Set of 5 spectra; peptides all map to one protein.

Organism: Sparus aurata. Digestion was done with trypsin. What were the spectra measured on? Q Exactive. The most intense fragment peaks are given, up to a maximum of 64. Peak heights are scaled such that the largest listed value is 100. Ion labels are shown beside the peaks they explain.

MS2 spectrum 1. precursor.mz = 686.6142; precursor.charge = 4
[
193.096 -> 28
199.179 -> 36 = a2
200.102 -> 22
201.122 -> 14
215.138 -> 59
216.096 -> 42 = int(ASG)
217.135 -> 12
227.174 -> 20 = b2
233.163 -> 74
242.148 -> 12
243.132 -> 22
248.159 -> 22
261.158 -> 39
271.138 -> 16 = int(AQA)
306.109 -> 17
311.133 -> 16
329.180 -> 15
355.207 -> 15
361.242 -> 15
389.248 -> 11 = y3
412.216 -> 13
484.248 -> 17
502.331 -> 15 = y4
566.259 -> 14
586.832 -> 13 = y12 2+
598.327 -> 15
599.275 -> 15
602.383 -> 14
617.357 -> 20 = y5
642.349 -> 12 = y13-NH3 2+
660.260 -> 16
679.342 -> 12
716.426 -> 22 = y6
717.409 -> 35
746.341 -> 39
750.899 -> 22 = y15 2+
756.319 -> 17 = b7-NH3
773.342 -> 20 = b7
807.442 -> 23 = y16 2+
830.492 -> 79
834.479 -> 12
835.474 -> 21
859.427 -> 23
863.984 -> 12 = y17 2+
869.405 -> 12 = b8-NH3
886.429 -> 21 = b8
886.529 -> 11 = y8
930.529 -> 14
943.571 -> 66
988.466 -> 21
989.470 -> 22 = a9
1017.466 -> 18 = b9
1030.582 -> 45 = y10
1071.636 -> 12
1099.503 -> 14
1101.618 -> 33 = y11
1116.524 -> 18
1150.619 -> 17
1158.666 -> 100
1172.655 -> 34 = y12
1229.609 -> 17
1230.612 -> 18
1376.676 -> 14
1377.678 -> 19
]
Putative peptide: LIDNDMALMLLEAQAASGGIVDLNKK
Posterior probability: 0.99
Probably mixed in: LFASM[+15.9949]IFLQEIFDEHAK, charge 3, m/z 685.68; its peaks: b2 261.16, y3 355.21, y4 484.25, b5 566.26, y5 599.28, b6 679.34, y6 746.34, y7 859.43, y8 988.47, y9 1116.52, y10 1229.61, y11 1376.68

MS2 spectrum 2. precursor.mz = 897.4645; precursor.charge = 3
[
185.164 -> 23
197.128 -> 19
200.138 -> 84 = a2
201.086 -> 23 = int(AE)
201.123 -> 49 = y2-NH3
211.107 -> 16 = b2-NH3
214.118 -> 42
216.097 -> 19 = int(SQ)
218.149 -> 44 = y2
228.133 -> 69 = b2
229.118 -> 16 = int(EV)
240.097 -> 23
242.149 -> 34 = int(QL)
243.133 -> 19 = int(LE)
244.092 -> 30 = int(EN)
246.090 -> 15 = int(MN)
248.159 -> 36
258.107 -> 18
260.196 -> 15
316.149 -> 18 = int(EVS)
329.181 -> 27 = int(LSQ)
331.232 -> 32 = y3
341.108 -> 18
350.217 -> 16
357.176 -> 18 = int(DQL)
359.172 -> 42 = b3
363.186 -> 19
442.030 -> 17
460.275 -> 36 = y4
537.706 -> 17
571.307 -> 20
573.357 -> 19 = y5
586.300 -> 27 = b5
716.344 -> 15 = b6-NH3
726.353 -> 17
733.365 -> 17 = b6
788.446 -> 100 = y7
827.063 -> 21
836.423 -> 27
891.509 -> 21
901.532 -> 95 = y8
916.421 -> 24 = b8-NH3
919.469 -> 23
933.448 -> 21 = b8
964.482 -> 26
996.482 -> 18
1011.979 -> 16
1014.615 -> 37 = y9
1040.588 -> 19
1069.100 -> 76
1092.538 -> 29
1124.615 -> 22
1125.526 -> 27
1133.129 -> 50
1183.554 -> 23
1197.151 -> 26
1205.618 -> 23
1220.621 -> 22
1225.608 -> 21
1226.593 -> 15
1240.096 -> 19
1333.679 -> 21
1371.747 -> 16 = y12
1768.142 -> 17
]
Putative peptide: NLMNLFAEVSAENDQLLSQLEIAK
Posterior probability: 0.99

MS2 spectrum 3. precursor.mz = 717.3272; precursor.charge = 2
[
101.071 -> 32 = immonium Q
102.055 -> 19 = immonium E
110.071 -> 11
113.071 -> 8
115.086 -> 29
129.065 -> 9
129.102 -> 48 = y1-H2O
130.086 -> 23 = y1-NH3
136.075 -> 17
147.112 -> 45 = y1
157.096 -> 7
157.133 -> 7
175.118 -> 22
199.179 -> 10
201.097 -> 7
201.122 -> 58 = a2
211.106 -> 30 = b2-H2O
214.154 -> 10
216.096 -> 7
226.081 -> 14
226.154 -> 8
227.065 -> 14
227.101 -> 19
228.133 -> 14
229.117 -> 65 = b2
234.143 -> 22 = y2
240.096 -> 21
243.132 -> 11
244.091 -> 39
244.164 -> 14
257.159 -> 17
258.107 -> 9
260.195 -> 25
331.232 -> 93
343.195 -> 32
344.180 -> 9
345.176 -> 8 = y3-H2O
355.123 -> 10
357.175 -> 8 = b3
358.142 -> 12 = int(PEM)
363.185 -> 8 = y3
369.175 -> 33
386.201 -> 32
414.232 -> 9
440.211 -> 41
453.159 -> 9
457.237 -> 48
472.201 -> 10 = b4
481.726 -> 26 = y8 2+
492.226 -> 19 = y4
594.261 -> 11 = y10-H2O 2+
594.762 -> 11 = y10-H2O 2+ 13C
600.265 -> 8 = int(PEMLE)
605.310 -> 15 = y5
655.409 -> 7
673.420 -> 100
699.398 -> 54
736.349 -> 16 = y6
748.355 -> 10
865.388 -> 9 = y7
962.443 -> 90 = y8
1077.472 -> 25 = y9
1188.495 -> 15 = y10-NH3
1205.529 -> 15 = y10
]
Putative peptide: VEQDPEMLEESK
Posterior probability: 0.99

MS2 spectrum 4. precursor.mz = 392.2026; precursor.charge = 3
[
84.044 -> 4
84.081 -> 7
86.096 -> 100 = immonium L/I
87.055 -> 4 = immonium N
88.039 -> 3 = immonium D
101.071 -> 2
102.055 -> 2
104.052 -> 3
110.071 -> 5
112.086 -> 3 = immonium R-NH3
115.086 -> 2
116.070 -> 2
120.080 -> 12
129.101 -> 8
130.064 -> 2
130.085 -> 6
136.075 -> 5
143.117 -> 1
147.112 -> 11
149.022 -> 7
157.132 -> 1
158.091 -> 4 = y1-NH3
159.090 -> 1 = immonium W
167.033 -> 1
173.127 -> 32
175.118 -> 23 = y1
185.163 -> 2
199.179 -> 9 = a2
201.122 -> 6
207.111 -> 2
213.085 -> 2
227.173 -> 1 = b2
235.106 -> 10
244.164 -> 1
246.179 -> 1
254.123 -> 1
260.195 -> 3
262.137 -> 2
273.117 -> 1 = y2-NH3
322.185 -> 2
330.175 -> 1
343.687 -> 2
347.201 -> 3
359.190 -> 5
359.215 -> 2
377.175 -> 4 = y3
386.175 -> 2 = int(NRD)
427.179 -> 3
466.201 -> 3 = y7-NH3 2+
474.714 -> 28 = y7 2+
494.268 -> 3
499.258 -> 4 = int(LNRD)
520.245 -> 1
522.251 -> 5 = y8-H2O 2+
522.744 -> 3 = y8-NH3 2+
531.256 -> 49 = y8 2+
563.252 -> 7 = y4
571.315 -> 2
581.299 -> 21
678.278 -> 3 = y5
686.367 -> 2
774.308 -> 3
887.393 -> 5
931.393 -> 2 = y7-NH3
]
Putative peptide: ILNRDWSDR
Posterior probability: 0.99

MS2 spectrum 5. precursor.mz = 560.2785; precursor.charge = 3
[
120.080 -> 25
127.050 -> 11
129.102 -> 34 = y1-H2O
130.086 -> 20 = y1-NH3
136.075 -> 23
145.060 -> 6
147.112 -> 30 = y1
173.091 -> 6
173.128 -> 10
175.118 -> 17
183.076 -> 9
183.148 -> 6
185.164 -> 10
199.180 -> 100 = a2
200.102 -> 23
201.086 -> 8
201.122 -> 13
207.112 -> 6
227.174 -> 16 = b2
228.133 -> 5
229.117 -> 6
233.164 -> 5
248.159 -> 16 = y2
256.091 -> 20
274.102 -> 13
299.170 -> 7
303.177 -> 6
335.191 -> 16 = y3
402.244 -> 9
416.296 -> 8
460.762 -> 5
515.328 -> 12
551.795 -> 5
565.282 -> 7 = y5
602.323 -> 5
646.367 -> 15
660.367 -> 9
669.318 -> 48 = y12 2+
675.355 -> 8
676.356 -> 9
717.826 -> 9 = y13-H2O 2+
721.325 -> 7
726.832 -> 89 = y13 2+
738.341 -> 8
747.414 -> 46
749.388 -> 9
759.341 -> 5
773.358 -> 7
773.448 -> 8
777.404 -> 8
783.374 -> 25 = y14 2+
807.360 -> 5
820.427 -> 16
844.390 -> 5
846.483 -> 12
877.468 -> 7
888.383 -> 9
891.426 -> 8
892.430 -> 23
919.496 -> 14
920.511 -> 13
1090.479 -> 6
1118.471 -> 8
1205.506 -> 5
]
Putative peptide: LIDGLREGMETESTK
Posterior probability: 0.90

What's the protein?
Envoplakin-like (LOC115575925, A0A671U1Y1).